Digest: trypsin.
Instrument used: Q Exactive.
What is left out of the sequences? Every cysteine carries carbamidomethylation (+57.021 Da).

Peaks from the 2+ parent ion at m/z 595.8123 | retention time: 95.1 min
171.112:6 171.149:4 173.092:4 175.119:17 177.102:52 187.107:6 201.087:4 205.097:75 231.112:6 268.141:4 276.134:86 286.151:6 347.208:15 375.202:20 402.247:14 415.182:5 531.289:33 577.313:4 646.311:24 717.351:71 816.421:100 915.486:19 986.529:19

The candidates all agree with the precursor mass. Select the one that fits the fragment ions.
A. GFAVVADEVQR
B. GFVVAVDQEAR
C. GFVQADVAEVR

It is A, GFAVVADEVQR. Totals of matched b and y ions: 11 for A, 6 for B and 4 for C.

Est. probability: 99%
Fragment annotation: y7+ at 816.42, b3+ at 276.13, b2+ at 205.10, y6+ at 717.35, a2+ at 177.10, y4+ at 531.29, y5+ at 646.31, b4+ at 375.20, y8+ at 915.49, y9+ at 986.53, y1+ at 175.12, a4+ at 347.21, y3+ at 402.25, y2-NH3+ at 286.15, internal AV at 171.11, internal VADE at 415.18